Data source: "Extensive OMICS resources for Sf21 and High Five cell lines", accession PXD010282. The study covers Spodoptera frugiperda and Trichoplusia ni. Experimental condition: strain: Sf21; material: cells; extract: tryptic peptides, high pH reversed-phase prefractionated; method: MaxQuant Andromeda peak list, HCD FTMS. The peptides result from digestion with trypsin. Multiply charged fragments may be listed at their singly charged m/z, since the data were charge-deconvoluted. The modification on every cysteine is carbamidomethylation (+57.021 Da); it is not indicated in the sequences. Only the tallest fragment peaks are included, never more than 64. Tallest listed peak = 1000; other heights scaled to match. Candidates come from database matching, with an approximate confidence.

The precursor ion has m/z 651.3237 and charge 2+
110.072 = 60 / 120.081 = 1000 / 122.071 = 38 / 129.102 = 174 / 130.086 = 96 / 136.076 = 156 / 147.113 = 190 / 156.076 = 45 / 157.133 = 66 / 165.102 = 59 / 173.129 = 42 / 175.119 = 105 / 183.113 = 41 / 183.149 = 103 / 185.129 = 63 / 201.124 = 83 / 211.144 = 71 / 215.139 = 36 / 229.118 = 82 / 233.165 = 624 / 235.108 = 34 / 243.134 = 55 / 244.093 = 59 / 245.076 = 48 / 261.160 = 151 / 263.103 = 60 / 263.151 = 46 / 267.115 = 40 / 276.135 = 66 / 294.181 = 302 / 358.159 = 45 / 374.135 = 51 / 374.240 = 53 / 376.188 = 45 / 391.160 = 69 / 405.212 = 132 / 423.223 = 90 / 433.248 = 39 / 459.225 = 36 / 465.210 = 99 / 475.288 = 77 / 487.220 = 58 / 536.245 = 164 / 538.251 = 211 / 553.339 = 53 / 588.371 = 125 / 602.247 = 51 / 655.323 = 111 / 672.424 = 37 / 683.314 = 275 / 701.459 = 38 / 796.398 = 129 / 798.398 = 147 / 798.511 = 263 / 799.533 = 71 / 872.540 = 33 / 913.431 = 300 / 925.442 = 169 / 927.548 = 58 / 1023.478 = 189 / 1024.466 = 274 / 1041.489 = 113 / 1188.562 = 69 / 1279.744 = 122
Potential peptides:
- LFQDFLDEFK (0.99)
PTMs: none
Error: -0.8 ppm
Protein: DNA replication licensing factor MCM6 (LOC118270792, A0A2H1VSP1)
Residues the ladder does not order: F5-L6
Peak annotations: 120.081: Imm-F; 129.102: y1-H2O; 130.086: y1-NH3; 147.113: y1; 201.124: internal LD-CO; 229.118: internal LD; 233.165: a2; 235.108: internal DF-CO; 244.093: internal QD; 245.076: internal DE; 261.160: b2; 263.103: internal DF; 276.135: internal FQ; 294.181: y2; 358.159: internal LDE; 376.188: internal DFL; 391.160: internal FQD; 405.212: y3-H2O; 423.223: y3; 487.220: b4-NH3; 538.251: y4; 798.398: y6; 913.431: y7; 1023.478: y8-H2O; 1024.466: y8-NH3; 1041.489: y8; 1188.562: y9